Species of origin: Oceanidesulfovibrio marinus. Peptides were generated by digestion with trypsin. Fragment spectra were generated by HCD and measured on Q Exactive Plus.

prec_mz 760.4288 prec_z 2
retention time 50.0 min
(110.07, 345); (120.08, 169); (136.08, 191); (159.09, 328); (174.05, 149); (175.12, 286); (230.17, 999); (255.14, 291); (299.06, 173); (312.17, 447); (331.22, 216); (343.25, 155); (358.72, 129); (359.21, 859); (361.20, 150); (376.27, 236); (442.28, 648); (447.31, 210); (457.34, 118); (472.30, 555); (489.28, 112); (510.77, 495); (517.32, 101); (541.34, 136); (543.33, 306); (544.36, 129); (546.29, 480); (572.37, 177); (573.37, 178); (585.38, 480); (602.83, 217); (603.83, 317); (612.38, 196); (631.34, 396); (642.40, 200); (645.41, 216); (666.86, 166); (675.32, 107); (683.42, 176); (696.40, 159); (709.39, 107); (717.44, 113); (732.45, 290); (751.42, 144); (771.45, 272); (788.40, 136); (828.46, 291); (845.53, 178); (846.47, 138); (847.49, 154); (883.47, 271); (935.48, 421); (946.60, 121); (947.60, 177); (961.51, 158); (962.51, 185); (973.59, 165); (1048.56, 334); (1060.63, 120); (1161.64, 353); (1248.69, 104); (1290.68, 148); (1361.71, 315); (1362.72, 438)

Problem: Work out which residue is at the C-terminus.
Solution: Arginine, symbol R.

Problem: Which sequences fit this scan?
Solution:
1) [+229.1629]-ELIFLQSMGPR - confident, 99%

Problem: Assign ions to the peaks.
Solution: 120.08 imm(F); 175.12 y1; 230.17 tag ion; 255.14 y2-NH3; 312.17 y3-NH3; 331.22 a1; 359.21 b1; 472.30 b2; 585.38 b3; 675.32 y6; 732.45 b4; 751.42 p-H2O(2+); 788.40 y7; 845.53 b5; 935.48 y8; 973.59 b6; 1048.56 y9; 1060.63 b7; 1161.64 y10; 1248.69 b9
Probably mixed in: [+229.1629]-VVDVEGPM[+15.9949]GWDYAAVPLGR, charge 3, m/z 759.39; its peaks: 442.28 y4; 541.34 y5; 543.33 b3; 612.38 y6; 642.40 b4; 683.42 y7; 771.45 b5; 828.46 b6; 961.51 y9